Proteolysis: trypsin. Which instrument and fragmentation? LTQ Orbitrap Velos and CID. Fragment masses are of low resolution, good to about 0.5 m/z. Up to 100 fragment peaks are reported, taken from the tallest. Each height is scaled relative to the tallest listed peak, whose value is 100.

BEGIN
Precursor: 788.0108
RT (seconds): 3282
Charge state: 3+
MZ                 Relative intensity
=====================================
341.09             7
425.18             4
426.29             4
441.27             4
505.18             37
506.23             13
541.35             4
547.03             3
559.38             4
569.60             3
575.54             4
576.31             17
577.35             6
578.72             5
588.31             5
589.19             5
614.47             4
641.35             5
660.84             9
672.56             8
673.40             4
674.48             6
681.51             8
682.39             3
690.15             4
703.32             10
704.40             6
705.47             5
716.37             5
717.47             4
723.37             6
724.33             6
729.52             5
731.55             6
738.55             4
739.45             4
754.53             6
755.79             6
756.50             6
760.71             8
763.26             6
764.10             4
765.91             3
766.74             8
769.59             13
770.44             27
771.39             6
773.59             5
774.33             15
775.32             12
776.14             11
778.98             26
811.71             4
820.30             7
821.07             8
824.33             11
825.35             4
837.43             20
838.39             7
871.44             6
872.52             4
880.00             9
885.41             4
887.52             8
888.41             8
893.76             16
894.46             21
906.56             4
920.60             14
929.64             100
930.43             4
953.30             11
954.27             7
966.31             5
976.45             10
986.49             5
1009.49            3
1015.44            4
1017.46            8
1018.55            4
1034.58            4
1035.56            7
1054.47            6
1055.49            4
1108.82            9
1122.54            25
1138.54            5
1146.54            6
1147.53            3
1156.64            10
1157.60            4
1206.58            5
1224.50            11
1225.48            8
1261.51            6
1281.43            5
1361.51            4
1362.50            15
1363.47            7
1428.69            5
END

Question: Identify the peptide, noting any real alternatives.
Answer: VLEDM(ox)GYETGLGDEGGFAPNM(ox)K
Posterior probability: 0.99
Runners-up: n/a

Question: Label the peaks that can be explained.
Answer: 505.18 = y(4); 506.23 = y(4) M+1; 576.31 = y(5); 577.35 = y(5) M+1; 723.37 = y(6); 769.59 = y(15)++; 824.33 = b(7); 825.35 = b(7) M+1; 837.43 = y(8); 838.39 = y(8) M+1; 880.00 = y(17)++; 893.76 = b(17)++; 920.60 = b(18)-H2O++; 929.64 = b(18)++; 953.30 = b(8) or y(18)++; 966.31 = y(9); 1054.47 = b(9); 1055.49 = b(9) M+1; 1108.82 = b(21)++; 1138.54 = y(11); 1224.50 = b(11); 1225.48 = b(11) M+1; 1281.43 = b(12)

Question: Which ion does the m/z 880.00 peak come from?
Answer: Ion: y(17)++. m/z: 880.00. Corresponds to the last 17 residues (GYETGLGDEGGFAPNMK), charge 2+.

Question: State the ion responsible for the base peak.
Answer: m/z 929.64 corresponds to b(18)++, i.e. the first 18 residues (VLEDMGYETGLGDEGGFA), charge 2+.

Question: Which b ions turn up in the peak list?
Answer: b7, b9, b11, b12, b17, b18 and b21.

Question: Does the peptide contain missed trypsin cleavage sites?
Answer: No missed sites.